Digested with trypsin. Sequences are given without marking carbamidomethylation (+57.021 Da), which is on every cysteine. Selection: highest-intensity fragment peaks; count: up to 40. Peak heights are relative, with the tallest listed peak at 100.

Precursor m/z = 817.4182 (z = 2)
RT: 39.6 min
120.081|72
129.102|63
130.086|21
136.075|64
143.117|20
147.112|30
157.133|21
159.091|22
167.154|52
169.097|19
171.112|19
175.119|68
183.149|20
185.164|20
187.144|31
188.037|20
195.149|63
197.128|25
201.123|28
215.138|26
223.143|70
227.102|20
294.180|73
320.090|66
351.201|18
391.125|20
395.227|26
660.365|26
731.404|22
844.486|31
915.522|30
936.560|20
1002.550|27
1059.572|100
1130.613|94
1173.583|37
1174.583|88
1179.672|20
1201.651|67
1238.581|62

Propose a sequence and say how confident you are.
GM[Oxidation]DLAAGSALAAAETIR
Conf.: 99%

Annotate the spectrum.
  175.12 y1
  660.37 y6
  731.40 y7
  844.49 y8
  915.52 y9
  1002.55 y10
  1059.57 y11
  1130.61 y12
  1201.65 y13
  320.09 b3

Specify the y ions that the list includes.
y1, y6, y7, y8, y9, y10, y11, y12 and y13.

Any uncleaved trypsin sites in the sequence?
No site was missed.

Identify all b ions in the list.
b3.